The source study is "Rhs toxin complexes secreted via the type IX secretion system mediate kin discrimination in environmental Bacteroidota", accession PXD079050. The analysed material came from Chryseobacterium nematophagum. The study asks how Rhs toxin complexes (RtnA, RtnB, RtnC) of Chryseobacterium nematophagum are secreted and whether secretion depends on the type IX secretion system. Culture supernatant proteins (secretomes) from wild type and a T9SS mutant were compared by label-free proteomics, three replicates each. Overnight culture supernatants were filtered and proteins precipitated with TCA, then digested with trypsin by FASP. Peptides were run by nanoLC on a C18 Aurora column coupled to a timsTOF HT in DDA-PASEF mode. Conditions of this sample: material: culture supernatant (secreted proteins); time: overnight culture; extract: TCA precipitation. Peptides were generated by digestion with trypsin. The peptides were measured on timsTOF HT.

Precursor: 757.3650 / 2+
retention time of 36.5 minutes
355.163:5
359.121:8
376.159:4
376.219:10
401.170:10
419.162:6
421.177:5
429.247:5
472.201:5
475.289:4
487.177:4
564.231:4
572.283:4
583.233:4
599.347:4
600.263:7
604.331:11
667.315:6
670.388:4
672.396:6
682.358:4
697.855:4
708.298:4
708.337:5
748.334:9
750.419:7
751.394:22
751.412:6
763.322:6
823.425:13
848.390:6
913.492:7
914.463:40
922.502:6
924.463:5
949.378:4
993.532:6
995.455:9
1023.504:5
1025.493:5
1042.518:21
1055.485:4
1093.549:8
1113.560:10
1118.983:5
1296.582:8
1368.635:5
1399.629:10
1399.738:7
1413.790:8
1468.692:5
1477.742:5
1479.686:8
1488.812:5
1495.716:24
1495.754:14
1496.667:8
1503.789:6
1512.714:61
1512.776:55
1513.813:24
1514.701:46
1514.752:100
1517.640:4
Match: LGDDAQYFQ[Deamidated]VSAAK
Estimated confidence: confident, 99%
Molecular formula: C67H100N16O24 | Monoisotopic mass: 1512.7096 Da | Matched intensity: 23% | Bonds covered: 8 of 13 | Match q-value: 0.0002 | Precursor neutral mass: 1512.715 Da | Residues the ladder does not order: L1-D4, S11-A12, A13-K14
Fragment annotation:
m/z 376.219: y4
m/z 475.289: y5
m/z 604.331: y6
m/z 751.394: y7
m/z 914.463: y8
m/z 1042.518: y9
m/z 1113.560: y10
m/z 401.170: b4
m/z 472.201: b5
m/z 600.263: b6
m/z 763.322: b7
m/z 1296.582: b12
m/z 1025.493: y9-NH3
m/z 583.233: b6-NH3
m/z 359.121: internal GDDA